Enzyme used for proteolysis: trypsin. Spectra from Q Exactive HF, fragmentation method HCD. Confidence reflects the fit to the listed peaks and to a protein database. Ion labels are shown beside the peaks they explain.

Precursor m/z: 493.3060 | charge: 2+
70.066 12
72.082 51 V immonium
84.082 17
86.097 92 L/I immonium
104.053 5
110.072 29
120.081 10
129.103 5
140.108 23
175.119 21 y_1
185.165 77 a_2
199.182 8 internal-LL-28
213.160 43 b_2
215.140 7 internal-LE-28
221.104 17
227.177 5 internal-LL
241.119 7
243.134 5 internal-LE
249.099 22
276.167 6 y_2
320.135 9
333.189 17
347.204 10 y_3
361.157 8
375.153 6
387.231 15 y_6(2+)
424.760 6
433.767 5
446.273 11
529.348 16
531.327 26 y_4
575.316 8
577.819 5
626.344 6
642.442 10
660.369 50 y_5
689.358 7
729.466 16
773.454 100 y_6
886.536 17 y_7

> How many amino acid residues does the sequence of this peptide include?
Length: 8 residues.

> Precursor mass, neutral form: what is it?
The m/z less the proton mass (1.00728), all multiplied by 2, is 984.597 Da.

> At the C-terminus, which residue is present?
R (arginine).

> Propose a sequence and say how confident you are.
VLLEK[Propionyl]ATR 90%

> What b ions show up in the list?
b2.